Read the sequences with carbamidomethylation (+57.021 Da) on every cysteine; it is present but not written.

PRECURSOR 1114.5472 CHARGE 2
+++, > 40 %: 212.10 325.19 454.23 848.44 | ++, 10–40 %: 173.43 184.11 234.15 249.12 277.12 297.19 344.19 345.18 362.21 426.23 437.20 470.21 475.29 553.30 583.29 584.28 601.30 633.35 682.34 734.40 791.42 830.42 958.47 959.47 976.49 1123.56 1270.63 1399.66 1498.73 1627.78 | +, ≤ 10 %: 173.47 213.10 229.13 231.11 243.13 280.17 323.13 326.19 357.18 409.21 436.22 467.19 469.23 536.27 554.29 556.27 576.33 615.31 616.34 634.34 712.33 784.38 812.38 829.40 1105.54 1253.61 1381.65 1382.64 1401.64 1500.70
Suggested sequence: EFPNLEVEFFQGGTGTLQSK - near certain, 99%
Mods: none
Error: +0.1 ppm
Share of listed intensity explained: 69%
Cleavages seen: 15 of 19
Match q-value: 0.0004
Observed mass: 2227.080 Da
Identified fragments: y2 = 234.15, y3 = 362.21, y4 = 475.29, y5 = 576.33, y6 = 633.35, y7 = 734.40, y8 = 791.42, y9 = 848.44, y10 = 976.49, y11 = 1123.56, y12 = 1270.63, y13 = 1399.66, y14 = 1498.73, y15 = 1627.78, b2 = 277.12, b5 = 601.30, b7 = 829.40, b8 = 958.47, b9 = 1105.54, y3-H2O = 344.19, y3-NH3 = 345.18, y6-NH3 = 616.34, y9-H2O = 830.42, y10-NH3 = 959.47, y11-H2O++ = 553.30, y12-NH3 = 1253.61, y13-H2O = 1381.65, y13-NH3 = 1382.64, b4-H2O = 470.21, b5-H2O = 583.29, b5-NH3 = 584.28, b6-H2O = 712.33, b7-NH3 = 812.38, a2 = 249.12, PN-CO internal = 184.11, PN internal = 212.10, LE internal = 243.13, NLE internal = 357.18, PNLEVE internal = 682.34

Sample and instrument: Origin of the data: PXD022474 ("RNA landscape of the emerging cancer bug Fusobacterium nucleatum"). The sample was sourced from Fusobacterium nucleatum subsp. nucleatum ATCC 23726. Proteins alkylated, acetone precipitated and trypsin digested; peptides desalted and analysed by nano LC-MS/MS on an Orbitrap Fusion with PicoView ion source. Recorded for this sample: strain: ATCC 23726. Protein cleavage by trypsin. The instrument was Orbitrap Fusion, and the fragmentation method was HCD.